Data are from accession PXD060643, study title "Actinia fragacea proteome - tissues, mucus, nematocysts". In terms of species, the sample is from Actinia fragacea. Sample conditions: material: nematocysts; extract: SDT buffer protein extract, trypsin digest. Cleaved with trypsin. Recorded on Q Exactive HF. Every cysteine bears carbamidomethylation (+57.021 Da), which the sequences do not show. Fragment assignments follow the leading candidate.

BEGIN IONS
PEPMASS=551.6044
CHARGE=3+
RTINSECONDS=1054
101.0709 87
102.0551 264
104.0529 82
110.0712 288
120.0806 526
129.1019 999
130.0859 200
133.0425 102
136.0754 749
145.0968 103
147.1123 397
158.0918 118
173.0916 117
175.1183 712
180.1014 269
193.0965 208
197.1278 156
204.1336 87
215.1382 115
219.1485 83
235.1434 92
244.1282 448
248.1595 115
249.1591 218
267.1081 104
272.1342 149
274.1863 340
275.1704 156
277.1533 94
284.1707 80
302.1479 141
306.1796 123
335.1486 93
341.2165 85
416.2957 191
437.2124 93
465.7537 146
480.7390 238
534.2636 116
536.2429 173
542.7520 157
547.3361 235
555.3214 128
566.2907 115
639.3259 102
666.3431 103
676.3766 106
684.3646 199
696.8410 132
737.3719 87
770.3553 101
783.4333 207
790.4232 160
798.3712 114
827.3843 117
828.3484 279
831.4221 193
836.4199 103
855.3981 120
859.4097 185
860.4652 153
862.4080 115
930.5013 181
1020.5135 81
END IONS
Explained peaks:
175.1183,y1
416.2957,y3
547.3361,y4
676.3766,y5
790.4232,y6
1020.5135,y8
639.3259,y10++
696.8410,y11++
770.3553,y12++
158.0918,y1-NH3
197.1278,b2-CH4SO
102.0551,imm E
104.0529,imm M
Assignment: LM[+15.9949]DKETENEMLKR
P(correct): 99%
Modifications: oxidation on M2
Theoretical neutral mass: 1651.7909 Da
Share of listed intensity explained: 20%
Bond coverage: 9 of 12
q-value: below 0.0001
Order not shown by the fragments: K4-E5, T6-E7, L11-K12